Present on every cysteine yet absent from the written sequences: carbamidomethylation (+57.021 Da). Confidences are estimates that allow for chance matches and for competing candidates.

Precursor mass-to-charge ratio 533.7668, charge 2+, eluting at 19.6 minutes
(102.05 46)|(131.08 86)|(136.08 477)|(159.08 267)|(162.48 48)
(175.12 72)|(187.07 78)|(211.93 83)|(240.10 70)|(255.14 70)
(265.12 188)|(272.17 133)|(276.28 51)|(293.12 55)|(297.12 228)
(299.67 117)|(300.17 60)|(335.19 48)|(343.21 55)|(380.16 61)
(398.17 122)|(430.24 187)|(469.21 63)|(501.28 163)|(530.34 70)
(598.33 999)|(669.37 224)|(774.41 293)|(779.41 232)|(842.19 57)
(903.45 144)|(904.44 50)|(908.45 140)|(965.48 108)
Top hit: TGE[Dehydrated]QAPASAPR (confidence 0.70)
Ion assignments: {"a(2)": 131.08, "b(2)": 159.08, "y(1)": 175.12, "internal E[Dehydrated]Q": 240.10, "y(2)-NH3": 255.14, "y(2)": 272.17, "internal GE[Dehydrated]Q": 297.12, "y(6)^2+": 299.67, "y(7)^2+": 335.19, "y(3)": 343.21, "b(4)-H2O": 380.16, "b(4)": 398.17, "y(4)": 430.24, "b(5)": 469.21, "y(5)": 501.28, "y(6)": 598.33, "y(7)": 669.37, "y(8)-H2O": 779.41, "y(9)": 908.45, "y(10)": 965.48}

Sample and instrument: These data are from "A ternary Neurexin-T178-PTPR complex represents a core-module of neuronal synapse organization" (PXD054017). The study's record names Mus musculus and Rattus norvegicus. For digestion, trypsin was used.